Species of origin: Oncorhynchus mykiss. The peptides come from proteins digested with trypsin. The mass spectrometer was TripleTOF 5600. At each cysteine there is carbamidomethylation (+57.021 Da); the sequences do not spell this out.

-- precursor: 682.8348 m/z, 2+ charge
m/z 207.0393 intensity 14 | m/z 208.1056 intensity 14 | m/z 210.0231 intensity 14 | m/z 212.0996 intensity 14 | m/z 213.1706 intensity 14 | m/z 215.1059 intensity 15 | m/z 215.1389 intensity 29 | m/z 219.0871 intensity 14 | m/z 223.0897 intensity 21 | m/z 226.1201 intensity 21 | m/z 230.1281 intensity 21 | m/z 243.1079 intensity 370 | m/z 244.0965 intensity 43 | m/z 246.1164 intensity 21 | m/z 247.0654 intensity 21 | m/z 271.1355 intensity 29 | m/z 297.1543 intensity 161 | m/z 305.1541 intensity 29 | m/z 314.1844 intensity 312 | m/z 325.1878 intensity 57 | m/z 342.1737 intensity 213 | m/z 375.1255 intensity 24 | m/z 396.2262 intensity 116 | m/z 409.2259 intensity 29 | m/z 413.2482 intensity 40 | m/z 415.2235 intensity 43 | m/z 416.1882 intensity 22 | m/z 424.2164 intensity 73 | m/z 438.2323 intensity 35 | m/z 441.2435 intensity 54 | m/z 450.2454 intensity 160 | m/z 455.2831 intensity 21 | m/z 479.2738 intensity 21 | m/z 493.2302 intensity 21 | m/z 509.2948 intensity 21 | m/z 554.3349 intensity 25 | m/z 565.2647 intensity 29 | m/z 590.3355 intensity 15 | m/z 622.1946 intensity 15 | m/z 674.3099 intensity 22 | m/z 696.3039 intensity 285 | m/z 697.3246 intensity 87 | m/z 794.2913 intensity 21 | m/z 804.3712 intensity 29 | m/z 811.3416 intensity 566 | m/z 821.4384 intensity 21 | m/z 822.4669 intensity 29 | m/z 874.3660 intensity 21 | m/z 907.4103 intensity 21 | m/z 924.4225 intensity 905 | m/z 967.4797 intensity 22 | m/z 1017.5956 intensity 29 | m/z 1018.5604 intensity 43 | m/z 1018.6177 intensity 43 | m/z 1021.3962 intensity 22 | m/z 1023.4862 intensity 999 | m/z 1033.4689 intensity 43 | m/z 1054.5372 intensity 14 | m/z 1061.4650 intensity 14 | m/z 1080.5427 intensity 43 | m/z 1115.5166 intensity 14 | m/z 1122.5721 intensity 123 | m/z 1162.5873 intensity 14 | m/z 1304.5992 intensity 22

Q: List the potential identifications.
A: AGNVVLDMDQFR 0.99

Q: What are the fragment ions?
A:
243.1079 b3
342.1737 b4
413.2482 a5
424.2164 b5-NH3
441.2435 b5
450.2454 y3
554.3349 b6
565.2647 y4
674.3099 parent-NH3++
696.3039 y5
811.3416 y6
907.4103 y7-NH3
924.4225 y7
1023.4862 y8
1122.5721 y9